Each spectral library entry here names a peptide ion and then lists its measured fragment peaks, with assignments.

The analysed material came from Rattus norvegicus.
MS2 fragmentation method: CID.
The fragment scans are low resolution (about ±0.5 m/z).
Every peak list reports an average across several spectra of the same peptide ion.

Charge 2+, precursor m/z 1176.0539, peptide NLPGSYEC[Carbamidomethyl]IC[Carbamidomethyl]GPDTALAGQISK
532.4	2	?
603.3	2	y6
716.5	2	y7
888.6	4	y9
1017.4	2	b9-NH3
1034.5	3	b9
1053.8	7	?
1054.2	1	?
1059.5	1	?
1062.4	100	y20++
1068.0	7	?
1068.7	4	?
1100.5	4	y11
1109.8	1	?
1117.3	1	?
1119.2	3	y21++
1130.2	1	?
1134.3	2	?
1137.7	1	?
1142.0	1	?
1142.9	2	?
1148.1	3	?
1153.2	3	?
1154.1	2	?
1156.6	3	?
1157.6	16	y12
1158.5	4	y12 M+1
1236.5	2	?
1251.5	1	b11
1299.9	1	?
1300.7	4	y13-NH3
1317.6	7	y13
1430.7	3	y14
1463.5	2	b13
1590.7	4	y15
1635.5	1	?
1719.9	3	y16
1748.7	2	b16
1819.7	3	b17
1882.8	1	?
Certainty: 0.99

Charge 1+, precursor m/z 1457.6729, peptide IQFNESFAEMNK
592.3	16	y5
661.3	6	?
739.4	15	y6
790.4	8	?
807.4	8	?
808.4	8	y7-H2O
809.3	6	?
826.4	34	y7
827.5	8	y7 M+1
849.3	6	?
902.4	8	?
919.4	10	b8-H2O
920.4	12	?
937.4	13	b8 or y8-H2O
938.3	7	?
955.5	11	y8
1031.3	11	?
1048.4	13	b9-H2O
1049.3	16	?
1052.3	8	?
1066.3	21	b9
1069.3	19	y9
1162.5	8	?
1179.5	10	b10-H2O
1180.3	12	?
1197.4	17	b10
1198.4	8	b10 M+1
1199.4	7	?
1216.5	45	y10
1217.4	13	y10 M+1
1294.6	11	?
1311.5	10	b11
1312.3	8	b11 M+1
1421.8	12	?
1422.6	31	?
1423.6	14	?
1438.7	15	?
1439.5	57	precursor-H2O
1440.7	100	precursor-NH3
1441.7	40	?
Certainty: 0.99